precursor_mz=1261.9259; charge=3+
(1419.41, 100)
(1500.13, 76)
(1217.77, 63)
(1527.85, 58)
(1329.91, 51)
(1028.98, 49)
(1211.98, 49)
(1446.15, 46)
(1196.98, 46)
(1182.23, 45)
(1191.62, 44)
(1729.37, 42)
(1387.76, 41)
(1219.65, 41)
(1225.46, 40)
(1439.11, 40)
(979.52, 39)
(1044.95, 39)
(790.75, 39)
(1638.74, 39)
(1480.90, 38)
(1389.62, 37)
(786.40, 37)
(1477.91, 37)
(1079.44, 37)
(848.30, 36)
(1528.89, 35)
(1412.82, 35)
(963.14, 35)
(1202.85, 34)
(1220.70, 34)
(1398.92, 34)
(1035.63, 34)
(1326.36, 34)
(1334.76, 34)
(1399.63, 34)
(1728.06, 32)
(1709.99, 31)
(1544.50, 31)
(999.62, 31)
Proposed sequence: AGPNELDDSDHHVKTLIN[+0.9840]VTVEDGEVVIVDEHGDD (prob. 0.50); AGPN[+0.9840]ELDDSDHHVKTLINVTVEDGEVVIVDEHGDD (prob. 0.15); AGPNELDDSDHHVKTLINVTVEDGEVVIVDEHGDD with an M+1 precursor (prob. 0.05)
Peak annotations (best match):
mz,ion
786.40,y_7
979.52,b_18²⁺
1028.98,b_19²⁺
1219.65,y_33³⁺
1387.76,b_13
1398.92,y_13
1500.13,b_28²⁺
1527.85,y_14
1528.89,y_14 13C
1544.50,y_28²⁺
1728.06,y_16

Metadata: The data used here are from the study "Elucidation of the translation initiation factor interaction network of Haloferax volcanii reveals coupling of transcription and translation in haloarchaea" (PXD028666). Species: Haloferax volcanii. Experimental condition: material: cytoplasmic extract, nickel affinity eluate; extract: His6-tag co-affinity isolation, tryptic digest. The digesting enzyme was trypsin. The instrument in this experiment was LTQ Orbitrap Velos; ions were fragmented by CID. Fragment m/z values are accurate only to about 0.5.